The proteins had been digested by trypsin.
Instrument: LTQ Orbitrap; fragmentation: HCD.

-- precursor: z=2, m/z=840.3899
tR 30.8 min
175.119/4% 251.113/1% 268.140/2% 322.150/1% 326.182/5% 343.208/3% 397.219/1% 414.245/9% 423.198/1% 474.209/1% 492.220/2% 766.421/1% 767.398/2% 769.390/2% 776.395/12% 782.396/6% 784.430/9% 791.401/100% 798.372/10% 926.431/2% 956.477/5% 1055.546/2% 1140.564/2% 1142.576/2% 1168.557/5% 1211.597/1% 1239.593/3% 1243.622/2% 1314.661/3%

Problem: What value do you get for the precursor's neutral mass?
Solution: A neutral mass of 1678.765 Da follows from (m/z − 1.00728) × 2.

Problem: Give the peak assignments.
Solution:
175.119,y1
343.208,y3
414.245,y4
784.430,y7
956.477,y9
1055.546,y10
1142.576,y11
1243.622,y12
1314.661,y13
326.182,y3-NH3
397.219,y4-NH3
766.421,y7-H2O
767.398,y7-NH3
268.140,b2-H3PO4
798.372,b8-H3PO4
926.431,b9-H3PO4
1168.557,b11-H3PO4
1239.593,b12-H3PO4
791.401,parent-H3PO4^2+

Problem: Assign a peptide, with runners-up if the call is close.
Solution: [+42.0106]-S[+79.9663]RATSVGDQLEAPAR (confident)